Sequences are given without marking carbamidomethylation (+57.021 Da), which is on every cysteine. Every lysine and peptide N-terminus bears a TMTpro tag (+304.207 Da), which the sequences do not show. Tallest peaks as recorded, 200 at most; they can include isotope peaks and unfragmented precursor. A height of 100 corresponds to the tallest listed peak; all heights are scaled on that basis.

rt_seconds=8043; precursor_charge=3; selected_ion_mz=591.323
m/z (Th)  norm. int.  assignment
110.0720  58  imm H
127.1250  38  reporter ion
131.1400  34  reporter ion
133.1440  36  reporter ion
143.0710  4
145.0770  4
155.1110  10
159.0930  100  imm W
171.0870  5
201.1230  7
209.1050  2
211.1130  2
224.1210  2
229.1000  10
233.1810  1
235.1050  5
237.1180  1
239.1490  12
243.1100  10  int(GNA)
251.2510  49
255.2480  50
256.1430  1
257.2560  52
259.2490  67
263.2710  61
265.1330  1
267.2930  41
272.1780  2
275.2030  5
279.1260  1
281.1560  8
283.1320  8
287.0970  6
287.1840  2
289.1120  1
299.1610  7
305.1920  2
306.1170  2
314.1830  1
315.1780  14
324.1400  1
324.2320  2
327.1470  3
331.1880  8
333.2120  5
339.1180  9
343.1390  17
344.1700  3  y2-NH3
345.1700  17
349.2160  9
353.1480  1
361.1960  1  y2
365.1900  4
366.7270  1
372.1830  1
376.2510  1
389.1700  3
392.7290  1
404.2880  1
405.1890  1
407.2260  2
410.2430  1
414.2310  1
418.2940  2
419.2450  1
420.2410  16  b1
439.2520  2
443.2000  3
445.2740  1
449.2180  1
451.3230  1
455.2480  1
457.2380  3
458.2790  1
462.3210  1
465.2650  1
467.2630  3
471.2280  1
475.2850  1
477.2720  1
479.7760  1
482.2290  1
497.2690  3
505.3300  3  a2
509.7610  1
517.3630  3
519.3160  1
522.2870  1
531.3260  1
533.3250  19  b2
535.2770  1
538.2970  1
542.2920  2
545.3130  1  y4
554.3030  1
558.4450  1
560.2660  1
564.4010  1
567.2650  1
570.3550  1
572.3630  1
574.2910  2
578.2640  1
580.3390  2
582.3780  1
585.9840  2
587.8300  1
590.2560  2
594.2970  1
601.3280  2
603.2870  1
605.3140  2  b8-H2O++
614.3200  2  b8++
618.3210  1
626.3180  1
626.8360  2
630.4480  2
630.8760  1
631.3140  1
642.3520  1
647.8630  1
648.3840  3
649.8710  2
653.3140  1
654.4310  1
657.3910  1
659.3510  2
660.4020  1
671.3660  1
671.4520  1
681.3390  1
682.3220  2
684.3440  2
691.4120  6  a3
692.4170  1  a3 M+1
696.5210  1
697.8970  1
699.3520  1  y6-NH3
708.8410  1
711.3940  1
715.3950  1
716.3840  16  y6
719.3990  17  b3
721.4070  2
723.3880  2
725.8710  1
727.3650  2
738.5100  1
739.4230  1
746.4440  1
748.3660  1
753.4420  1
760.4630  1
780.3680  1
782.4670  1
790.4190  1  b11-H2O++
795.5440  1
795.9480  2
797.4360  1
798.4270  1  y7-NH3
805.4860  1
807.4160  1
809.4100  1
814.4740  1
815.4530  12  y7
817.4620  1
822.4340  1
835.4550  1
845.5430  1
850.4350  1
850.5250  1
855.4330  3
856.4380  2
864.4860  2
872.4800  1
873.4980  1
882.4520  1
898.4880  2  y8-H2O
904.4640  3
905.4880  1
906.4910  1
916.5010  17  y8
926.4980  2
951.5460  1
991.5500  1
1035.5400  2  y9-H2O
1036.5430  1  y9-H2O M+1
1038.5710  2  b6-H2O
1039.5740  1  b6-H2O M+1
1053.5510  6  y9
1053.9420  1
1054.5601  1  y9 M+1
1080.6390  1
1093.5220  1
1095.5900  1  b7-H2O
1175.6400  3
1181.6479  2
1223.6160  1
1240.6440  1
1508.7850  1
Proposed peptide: DIWHTVGNALWR
Certainty: near certain, 99%
Modified residues: only the fixed ones; Elemental formula: C76[13C]7H123N21[15N]2O20; Calculated mass: 1770.9490 Da; Share of listed intensity explained: 38%; Protein: Nucleoporin 205 (Nup205, A0A8C2QIQ7); Residues: 66-77; Organism: Cricetulus griseus; Observed mass: 1770.947 Da

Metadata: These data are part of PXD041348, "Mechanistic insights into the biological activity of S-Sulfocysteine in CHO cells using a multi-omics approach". Taxon: Cricetulus griseus. Experimental condition: run type: fraction series; strain: CHO-K1 GS; material: cells; extract: tryptic peptides, high pH reversed-phase fraction; fraction: fraction 4. The sample was digested using trypsin. For these measurements the instrument was timsTOF Pro.